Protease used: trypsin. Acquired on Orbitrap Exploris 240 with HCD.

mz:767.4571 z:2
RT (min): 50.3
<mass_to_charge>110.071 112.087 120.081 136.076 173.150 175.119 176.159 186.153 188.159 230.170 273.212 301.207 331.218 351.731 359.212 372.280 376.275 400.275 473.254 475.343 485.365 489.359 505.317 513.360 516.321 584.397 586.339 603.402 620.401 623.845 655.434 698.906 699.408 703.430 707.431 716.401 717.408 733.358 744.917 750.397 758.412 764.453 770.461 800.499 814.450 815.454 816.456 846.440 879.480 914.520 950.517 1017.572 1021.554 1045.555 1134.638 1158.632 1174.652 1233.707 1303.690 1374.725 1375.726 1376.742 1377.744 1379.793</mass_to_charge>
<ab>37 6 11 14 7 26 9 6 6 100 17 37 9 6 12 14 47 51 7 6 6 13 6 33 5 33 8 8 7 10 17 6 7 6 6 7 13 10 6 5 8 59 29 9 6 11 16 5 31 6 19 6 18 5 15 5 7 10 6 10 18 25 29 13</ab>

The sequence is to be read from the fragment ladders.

The precursor ion at m/z 767.4571 carries charge 2+, so its neutral mass is 1532.900 Da.

Series: y; read from: C-terminus; start: water plus a proton (19.018):
y1 376.275: +357.257 = K(+229.16)
y2 489.359: +113.084 = L/I
y3 620.401: +131.042 = M
y4 707.431: +87.030 = S
y5 764.453: +57.022 = G
y6 879.480: +115.027 = maybe D
y7 950.517: +71.037 = A
y8 1021.554: +71.037 = A
y9 1134.638: +113.084 = L/I
y10 1233.707: +99.069 = V
Going from the last y ion to the whole peptide (MH+): 300.20 = A with the terminal +229.16

In the b series, reading runs from the N-terminus and begins at a proton (1.007):
b1 301.207: +300.200 = A with the terminal +229.16
b2 400.275: +99.068 = V
b3 513.360: +113.085 = L/I
b4 584.397: +71.037 = A
b5 655.434: +71.037 = A
b6 770.461: +115.027 = maybe D
b8 914.520: +144.059 = a gap, perhaps G + S
b9 1045.555: +131.035 = M
b10 1158.632: +113.077 = L/I
How far from the last b ion to MH+ minus water? 357.26 = K(+229.16)

Reading, N- to C-terminus: (+229.16)-AVLAA(115.027 Da)GSMLK(+229.16) (unresolved stretches are given as masses). L = Leu or Ile.

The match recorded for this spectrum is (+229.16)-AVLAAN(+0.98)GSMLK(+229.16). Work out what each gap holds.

115.027 = N(+0.98) (calculated 115.027)
Calculated mass 1532.900 Da; observed 1532.900 Da.

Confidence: 0.99
Ion assignments: 230.170 [cleaved tag]; 273.212 [a1]; 301.207 [b1]; 372.280 [a2]; 376.275 [y1]; 400.275 [b2]; 485.365 [a3]; 489.359 [y2]; 513.360 [b3]; 584.397 [b4]; 620.401 [y3]; 655.434 [b5]; 707.431 [y4]; 764.453 [y5]; 770.461 [b6]; 879.480 [y6]; 914.520 [b8]; 950.517 [y7]; 1021.554 [y8]; 1045.555 [b9]; 1134.638 [y9]; 1158.632 [b10]; 1233.707 [y10]